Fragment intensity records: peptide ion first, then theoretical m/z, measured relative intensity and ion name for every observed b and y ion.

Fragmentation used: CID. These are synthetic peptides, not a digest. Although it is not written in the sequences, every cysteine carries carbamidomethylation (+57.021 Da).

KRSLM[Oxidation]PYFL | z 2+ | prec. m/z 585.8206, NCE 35
243.163|2.13 b_4 2+
279.170|19.15 y_2
285.203|4.25 b_2
442.234|2.13 y_3
446.739|59.57 b_7 2+
485.319|6.38 b_4
520.273|100.00 b_8 2+
521.773|2.13 y_8 2+
539.286|44.68 y_4
632.355|61.72 b_5
686.322|4.25 y_5
892.471|29.79 b_7
1039.539|2.13 b_8
1042.539|4.25 y_8

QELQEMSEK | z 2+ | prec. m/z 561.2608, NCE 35
258.108|13.33 b_2
363.187|46.66 y_3
371.193|13.33 b_3
432.710|33.33 y_7 2+
494.228|46.66 y_4
623.271|100.00 y_5
751.329|39.99 y_6
864.413|26.66 y_7

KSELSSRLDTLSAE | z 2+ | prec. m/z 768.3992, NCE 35
306.130|7.00 y_3
345.177|2.00 b_3
419.214|3.00 y_4
452.740|2.00 y_8 2+
458.261|3.00 b_4
508.772|12.00 b_9 2+
520.261|11.00 y_5
545.293|5.00 b_5
559.296|10.00 b_10 2+
615.838|71.00 b_11 2+
632.325|3.00 b_6
635.288|1.00 y_6
659.354|58.01 b_12 2+
660.836|3.00 y_12 2+
694.873|100.00 b_13 2+
704.352|4.00 y_13 2+
748.372|2.00 y_7
788.426|7.00 b_7
901.510|10.00 b_8
904.473|4.00 y_8
991.505|13.00 y_9
1016.537|56.98 b_9
1078.537|21.00 y_10
1117.585|8.00 b_10
1191.622|13.00 y_11
1230.669|18.01 b_11
1317.701|3.00 b_12
1320.664|9.00 y_12
1388.738|1.00 b_13
1407.696|28.00 y_13

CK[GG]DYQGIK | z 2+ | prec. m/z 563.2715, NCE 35
223.142|2.00 y_4 2+
260.197|6.00 y_2
317.218|37.01 y_3
341.137|1.00 b_4 2+
403.176|25.00 b_2
433.677|3.00 b_6 2+
445.277|36.01 y_4
483.256|18.99 y_7 2+
490.219|5.00 b_7 2+
518.203|28.00 b_3
608.340|42.99 y_5
681.266|7.00 b_4
723.367|100.00 y_6
809.325|21.00 b_5
866.346|7.00 b_6
965.505|3.00 y_7
979.430|29.00 b_7